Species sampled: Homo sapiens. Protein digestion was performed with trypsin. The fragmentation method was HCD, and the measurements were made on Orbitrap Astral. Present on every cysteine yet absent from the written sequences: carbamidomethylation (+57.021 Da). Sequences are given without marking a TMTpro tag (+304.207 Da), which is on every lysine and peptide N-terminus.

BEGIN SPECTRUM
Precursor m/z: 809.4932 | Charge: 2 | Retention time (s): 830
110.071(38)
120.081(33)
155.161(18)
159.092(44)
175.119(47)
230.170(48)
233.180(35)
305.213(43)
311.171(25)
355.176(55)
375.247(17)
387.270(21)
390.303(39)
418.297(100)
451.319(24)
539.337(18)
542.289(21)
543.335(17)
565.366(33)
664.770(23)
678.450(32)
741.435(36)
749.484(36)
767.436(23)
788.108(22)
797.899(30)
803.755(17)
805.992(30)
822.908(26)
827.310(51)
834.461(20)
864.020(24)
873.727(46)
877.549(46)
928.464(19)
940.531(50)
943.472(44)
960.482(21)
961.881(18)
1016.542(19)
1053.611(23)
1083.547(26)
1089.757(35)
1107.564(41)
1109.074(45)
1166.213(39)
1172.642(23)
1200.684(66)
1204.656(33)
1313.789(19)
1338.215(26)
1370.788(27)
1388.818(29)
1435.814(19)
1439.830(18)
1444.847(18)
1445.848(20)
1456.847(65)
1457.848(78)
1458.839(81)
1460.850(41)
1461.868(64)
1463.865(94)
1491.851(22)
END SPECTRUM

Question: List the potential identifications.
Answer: IFIAQPAWVLR, 0.99

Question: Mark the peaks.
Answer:
y1 175.119
y3 387.270
y6 741.435
y8 940.531
y9 1053.611
y10 1200.684
b1 418.297
b2 565.366
b3 678.450
b4 749.484
b5 877.549
a1 390.303
internal PAW 355.176
imm(F) 120.081
imm(W) 159.092
whole tag 305.213

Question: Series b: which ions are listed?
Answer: b1, b2, b3, b4 and b5.